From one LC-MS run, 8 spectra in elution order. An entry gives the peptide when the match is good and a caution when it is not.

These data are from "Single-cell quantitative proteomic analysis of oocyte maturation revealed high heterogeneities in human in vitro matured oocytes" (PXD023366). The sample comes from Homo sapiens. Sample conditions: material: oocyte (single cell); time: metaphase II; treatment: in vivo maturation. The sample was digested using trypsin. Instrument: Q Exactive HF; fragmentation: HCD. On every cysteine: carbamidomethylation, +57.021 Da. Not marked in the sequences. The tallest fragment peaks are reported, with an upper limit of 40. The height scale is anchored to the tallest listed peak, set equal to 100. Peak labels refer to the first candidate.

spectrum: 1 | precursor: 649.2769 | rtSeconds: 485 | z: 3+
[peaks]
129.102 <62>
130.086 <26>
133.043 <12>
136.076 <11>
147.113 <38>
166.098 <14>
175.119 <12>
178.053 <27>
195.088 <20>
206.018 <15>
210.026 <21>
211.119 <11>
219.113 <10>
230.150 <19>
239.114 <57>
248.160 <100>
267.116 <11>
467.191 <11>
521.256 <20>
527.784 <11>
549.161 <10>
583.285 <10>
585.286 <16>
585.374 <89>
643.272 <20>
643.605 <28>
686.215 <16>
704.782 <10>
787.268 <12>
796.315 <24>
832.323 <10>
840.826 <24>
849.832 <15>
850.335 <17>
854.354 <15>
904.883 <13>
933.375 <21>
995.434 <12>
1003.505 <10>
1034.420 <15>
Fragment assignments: 147.113 = y1 +K | 248.160 = y2 +T | 521.256 = y5 +GTD | 796.315 = y7 +CD | 933.375 = y8 +H | 1034.420 = y9 +T | 854.354 = y16^2 | 904.883 = y17^2 +T | 239.114 = b2 +HT | 849.832 = b16^2 | 129.102 = y1-18 | 130.086 = y1-17 | 230.150 = y2-18 | 995.434 = b10-18 | 840.826 = b16-18^2 | 211.119 = a2 | 643.272 = precursor-18^3 | 643.605 = precursor-17^3 | 133.043 = imm C(cam) | 850.335 = b16^2 M+1
Call: HTGNGATCLTHCDGTDTK (0.99)
PTMs: only the fixed ones
Precursor neutral mass: 1944.809 Da

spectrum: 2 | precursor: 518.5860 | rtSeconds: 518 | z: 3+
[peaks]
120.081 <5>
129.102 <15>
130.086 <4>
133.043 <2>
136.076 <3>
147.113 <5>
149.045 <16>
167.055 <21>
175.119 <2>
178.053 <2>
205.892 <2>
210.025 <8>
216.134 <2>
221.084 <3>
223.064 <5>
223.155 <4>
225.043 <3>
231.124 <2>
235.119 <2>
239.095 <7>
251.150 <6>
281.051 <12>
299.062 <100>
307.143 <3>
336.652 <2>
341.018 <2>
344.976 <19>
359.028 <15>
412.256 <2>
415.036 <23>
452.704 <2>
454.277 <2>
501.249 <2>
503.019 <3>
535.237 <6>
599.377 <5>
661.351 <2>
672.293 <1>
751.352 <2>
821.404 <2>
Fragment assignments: 147.113 = y1 +K | 307.143 = y2 +C | 535.237 = y4 +PM | 672.293 = y5 +H | 336.652 = y5^2 | 251.150 = b2 +HL | 129.102 = y1-18 | 130.086 = y1-17 | 501.249 = b8-18^2 | 223.155 = a2 | 133.043 = imm C(cam)
Call: HLCETLKHPMCK (0.90)
PTMs: only the fixed ones
Precursor neutral mass: 1552.736 Da

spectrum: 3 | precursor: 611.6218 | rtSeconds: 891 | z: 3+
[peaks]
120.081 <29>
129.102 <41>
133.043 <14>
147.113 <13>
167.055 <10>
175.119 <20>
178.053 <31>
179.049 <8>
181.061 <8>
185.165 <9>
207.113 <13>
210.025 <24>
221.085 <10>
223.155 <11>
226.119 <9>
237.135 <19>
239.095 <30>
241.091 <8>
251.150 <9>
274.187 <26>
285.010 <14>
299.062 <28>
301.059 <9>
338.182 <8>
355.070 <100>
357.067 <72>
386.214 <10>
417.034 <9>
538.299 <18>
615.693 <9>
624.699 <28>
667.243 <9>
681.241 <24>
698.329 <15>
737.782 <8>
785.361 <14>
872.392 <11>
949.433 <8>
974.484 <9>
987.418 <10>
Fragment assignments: 175.119 = y1 +R | 338.182 = y2 +Y | 538.299 = y4 +SL | 698.329 = y5 +C | 785.361 = y6 +S | 872.392 = y7 +S | 987.418 = y8 +D | 226.119 = b2-18 | 120.081 = imm F | 133.043 = imm C(cam)
Call: DKKPTFEDSSCSLYR (0.98)
PTMs: only the fixed ones
Precursor neutral mass: 1831.844 Da

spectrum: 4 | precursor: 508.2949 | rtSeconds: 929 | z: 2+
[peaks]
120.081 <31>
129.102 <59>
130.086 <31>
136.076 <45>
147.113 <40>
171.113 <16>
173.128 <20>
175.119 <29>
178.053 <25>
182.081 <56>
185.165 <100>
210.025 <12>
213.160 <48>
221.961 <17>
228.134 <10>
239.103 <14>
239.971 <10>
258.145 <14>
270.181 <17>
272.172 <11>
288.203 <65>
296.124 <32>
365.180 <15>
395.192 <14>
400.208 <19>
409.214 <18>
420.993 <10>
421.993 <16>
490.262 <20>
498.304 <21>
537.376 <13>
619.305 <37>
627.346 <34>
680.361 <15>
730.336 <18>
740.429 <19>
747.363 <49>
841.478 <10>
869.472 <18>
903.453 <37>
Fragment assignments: 147.113 = y1 +K | 627.346 = b5 | 740.429 = b6 +L | 869.472 = b7 +E | 129.102 = y1-18 | 130.086 = y1-17 | 258.145 = y2-18 | 841.478 = a7
Call: KLQEQLEK (0.60)
Precursor neutral mass: 1014.575 Da
Likely co-fragmented peptide: LGVQESDLR/2 at m/z 508.77, with 171.113 = b2 | 175.119 = y1 | 270.181 = b3 | 288.203 = y2 | 490.262 = y4 | 619.305 = y5 | 747.363 = y6 | 903.453 = y8

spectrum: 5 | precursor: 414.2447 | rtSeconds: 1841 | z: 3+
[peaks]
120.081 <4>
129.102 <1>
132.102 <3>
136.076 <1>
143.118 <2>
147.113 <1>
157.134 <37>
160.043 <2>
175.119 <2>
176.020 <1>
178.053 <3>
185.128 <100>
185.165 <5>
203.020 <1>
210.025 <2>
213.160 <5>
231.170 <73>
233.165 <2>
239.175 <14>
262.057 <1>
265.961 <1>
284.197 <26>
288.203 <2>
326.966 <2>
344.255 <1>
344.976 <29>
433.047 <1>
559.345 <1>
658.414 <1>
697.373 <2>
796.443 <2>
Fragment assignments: 175.119 = y1 +R | 697.373 = y6 | 796.443 = y7 +V | 185.128 = b2 +LA | 157.134 = a2 | 185.165 = LV-28 internal | 213.160 = LV internal | 120.081 = imm F
Call: LAFLVGQSIHR (0.90)
PTMs: none
Precursor neutral mass: 1239.712 Da

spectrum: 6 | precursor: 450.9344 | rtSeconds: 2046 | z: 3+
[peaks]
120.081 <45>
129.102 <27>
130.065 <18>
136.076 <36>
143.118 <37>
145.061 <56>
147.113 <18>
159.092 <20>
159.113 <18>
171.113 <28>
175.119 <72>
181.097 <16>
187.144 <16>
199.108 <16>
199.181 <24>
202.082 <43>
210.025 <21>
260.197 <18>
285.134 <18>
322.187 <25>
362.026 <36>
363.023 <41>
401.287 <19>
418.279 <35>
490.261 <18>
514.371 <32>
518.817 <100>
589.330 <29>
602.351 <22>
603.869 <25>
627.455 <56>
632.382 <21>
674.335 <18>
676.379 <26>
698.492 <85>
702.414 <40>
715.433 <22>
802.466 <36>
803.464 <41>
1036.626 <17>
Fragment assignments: 175.119 = y1 +R | 401.287 = y3 +LL | 514.371 = y4 +L | 627.455 = y5 +L | 698.492 = y6 +A | 418.279 = y7^2 +H | 1036.626 = y10 +GGS | 518.817 = y10^2 | 603.869 = y12^2 +GL | 632.382 = y13^2 +G | 145.061 = b2 +SG | 202.082 = b3 +G | 143.118 = GL-28 internal | 171.113 = GL internal | 322.187 = HAL internal
Call: SGGLGGSHALLLLR (0.99)
PTMs: none
Precursor neutral mass: 1349.781 Da

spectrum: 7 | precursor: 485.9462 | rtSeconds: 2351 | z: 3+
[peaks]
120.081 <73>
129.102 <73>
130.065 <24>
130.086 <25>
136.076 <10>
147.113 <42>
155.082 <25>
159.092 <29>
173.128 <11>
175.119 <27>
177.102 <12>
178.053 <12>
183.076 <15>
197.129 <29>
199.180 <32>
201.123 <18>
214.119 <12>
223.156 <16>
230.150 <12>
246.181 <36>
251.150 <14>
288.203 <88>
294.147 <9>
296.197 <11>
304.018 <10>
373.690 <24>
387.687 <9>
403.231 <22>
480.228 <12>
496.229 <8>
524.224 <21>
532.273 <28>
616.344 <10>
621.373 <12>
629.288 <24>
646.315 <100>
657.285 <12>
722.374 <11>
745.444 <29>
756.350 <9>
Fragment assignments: 147.113 = y1 +K | 246.181 = y2 +V | 722.374 = y6 | 621.373 = b5 | 129.102 = y1-18 | 130.086 = y1-17 | 120.081 = imm F
Call: KLLEHLFDVDVK (0.90)
PTMs: none
Precursor neutral mass: 1454.817 Da

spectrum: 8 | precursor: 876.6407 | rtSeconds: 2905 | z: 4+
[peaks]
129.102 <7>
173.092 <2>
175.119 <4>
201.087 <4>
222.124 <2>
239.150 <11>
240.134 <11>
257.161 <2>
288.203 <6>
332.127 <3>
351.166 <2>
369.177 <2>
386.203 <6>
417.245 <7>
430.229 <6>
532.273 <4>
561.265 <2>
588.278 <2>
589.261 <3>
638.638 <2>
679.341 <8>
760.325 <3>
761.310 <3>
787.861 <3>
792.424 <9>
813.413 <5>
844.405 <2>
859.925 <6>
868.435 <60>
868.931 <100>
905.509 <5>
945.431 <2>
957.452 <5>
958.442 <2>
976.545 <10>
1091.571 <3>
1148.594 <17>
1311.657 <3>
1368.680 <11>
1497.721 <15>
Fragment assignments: 430.229 = y4 | 787.861 = y15^2 | 844.405 = y16^2 +L | 957.452 = y18^2 +PE | 638.638 = y18^3 | 201.087 = b2 +AE | 332.127 = b3 +M | 129.102 = y1-18 | 173.092 = a2
Call: AEMMEDGQVQEIDNPELGDAEEDSELAKPGEK (0.60)
Precursor neutral mass: 3502.534 Da
Likely co-fragmented peptide: QKEGYGDALLFDELR/2 at m/z 877.44, with 175.119 = y1 | 257.161 = b2 | 288.203 = y2 | 386.203 = b3 | 417.245 = y3 | 532.273 = y4 | 679.341 = y5 | 792.424 = y6 | 905.509 = y7 | 976.545 = y8 | 1091.571 = y9 | 1148.594 = y10 | 1311.657 = y11 | 1368.680 = y12 | 1497.721 = y13